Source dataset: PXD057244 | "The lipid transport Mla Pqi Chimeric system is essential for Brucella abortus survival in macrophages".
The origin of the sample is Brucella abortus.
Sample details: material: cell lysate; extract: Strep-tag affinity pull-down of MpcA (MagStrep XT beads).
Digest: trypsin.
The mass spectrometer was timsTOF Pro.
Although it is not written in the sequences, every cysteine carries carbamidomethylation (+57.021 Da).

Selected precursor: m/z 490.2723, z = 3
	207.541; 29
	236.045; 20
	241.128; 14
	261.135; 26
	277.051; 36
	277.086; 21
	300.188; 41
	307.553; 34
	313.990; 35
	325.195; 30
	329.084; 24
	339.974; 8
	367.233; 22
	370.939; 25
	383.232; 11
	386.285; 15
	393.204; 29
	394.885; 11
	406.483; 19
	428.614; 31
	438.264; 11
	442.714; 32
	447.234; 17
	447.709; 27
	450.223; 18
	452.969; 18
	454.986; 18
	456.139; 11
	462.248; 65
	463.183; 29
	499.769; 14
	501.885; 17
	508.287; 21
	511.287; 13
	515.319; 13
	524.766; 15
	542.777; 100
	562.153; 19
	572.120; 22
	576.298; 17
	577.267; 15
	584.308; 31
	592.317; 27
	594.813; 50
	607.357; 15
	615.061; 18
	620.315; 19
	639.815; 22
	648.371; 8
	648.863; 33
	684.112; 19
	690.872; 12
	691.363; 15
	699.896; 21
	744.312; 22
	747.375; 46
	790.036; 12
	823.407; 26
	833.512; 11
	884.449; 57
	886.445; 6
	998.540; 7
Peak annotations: y3 +WTR = 462.248, y4 +D = 577.267, y6 +GI = 747.375, y7 +H = 884.449, y7²⁺ = 442.714, y9²⁺ +SL = 542.777, y10²⁺ +V = 592.317, y11²⁺ +L = 648.863, y12-NH3²⁺ = 690.872, b4-H2O = 367.233
Best match: ATLVSLHGIDWTR
How sure: 99%
Other possibilities: nothing close
Theoretical neutral mass: 1467.7834 Da
Mass error: +7.9 ppm
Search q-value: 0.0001
Source protein: Probable farnesyl diphosphate synthase (ispA, Q57BA6)
Organism: Brucella abortus